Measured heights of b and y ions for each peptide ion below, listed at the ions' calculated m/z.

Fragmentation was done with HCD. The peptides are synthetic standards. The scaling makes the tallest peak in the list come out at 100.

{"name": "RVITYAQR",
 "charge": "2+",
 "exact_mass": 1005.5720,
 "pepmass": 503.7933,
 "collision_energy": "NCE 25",
 "mz": [175.1190, 352.7081, 369.2609, 470.3085, 633.3719, 638.3256, 704.4090, 751.4097, 832.4676, 850.4781],
 "I": [100, 11, 12, 16, 28, 10, 43, 26, 91, 61],
 "annotation": ["y1", "b6++", "b3", "b4", "b5", "y5", "b6", "y6", "b7", "y7"]}

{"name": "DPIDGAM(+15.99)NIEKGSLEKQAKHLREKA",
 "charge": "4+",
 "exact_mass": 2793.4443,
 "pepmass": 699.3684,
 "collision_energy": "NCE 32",
 "mz": [213.0870, 218.1499, 326.1711, 377.2219, 441.1980, 498.2195, 503.2936, 532.3057, 540.8173, 604.8647, 616.3777, 655.7128, 681.3456, 693.7272, 742.7390, 753.4366, 766.4180, 769.4441, 785.4252, 797.9548, 823.7675, 861.4622, 862.0023, 881.5316, 926.5236, 952.5687, 983.0656, 1040.0870, 1080.6272],
 "I": [42, 5, 16, 6, 15, 3, 3, 3, 3, 9, 3, 3, 5, 6, 9, 20, 5, 5, 47, 21, 100, 30, 9, 6, 21, 6, 6, 8, 5],
 "annotation": ["b2", "y2", "b3", "y6++", "b4", "b5", "y4", "y14+++", "y9++", "y10++", "y5", "y17+++", "b19+++", "y18+++", "y19+++", "y6", "y20+++", "y13++", "y21+++", "y14++", "y22+++", "y23+++", "y15++", "y7", "y16++", "y8", "y17++", "y18++", "y9"]}

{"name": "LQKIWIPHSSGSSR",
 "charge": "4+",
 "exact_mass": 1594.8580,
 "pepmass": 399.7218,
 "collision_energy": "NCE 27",
 "mz": [175.1190, 242.1499, 247.1219, 262.1510, 290.6379, 335.2078, 339.5395, 349.1830, 359.1674, 368.5502, 370.2449, 391.7498, 406.2045, 407.6938, 409.5474, 452.2457, 464.2358, 483.3289, 493.2365, 494.9319, 508.8056, 557.2755, 580.2686, 613.8174, 669.4083, 677.8649, 717.3275, 782.4923, 814.3802, 879.5451, 927.4643],
 "I": [3, 6, 1, 2, 2, 8, 5, 4, 30, 1, 7, 1, 19, 100, 1, 9, 21, 5, 27, 5, 2, 11, 64, 13, 8, 1, 10, 2, 35, 1, 2],
 "annotation": ["y1", "b2", "y5++", "y2", "y6++", "b5++", "b8+++", "y3", "y7++", "b9+++", "b3", "b6++", "y4", "y8++", "y11+++", "y12+++", "y9++", "b4", "y5", "y13+++", "b8++", "y10++", "y6", "y11++", "b5", "y12++", "y7", "b6", "y8", "b7", "y9"]}

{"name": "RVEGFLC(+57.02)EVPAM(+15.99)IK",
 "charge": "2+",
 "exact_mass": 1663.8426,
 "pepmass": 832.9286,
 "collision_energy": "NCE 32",
 "mz": [147.1128, 256.1768, 260.1969, 385.2194, 407.2323, 431.7156, 442.2408, 478.2694, 496.2369, 545.7711, 575.3221, 589.3093, 594.2975, 629.8161, 674.3906, 702.3933, 862.4240, 963.4638, 991.4666, 1076.5479, 1090.5350, 1258.6249, 1280.6377, 1405.6603, 1518.7444],
 "I": [25, 1, 22, 12, 12, 3, 2, 2, 12, 12, 41, 7, 4, 2, 8, 15, 9, 16, 87, 1, 100, 20, 2, 10, 2],
 "annotation": ["y1", "b2", "y2", "b3", "y3", "b7++", "b4", "y4", "b8++", "b9++", "y5", "b5", "b10++", "b11++", "y6", "b6", "b7", "y8", "b8", "y9", "b9", "b11", "y11", "b12", "b13"]}

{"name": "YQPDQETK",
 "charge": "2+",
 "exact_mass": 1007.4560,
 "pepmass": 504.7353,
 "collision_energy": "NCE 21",
 "mz": [248.1605, 292.1292, 359.1743, 423.2036, 620.2886, 717.3414],
 "I": [1, 52, 4, 1, 1, 100],
 "annotation": ["y2", "b2", "y6++", "y7++", "y5", "y6"]}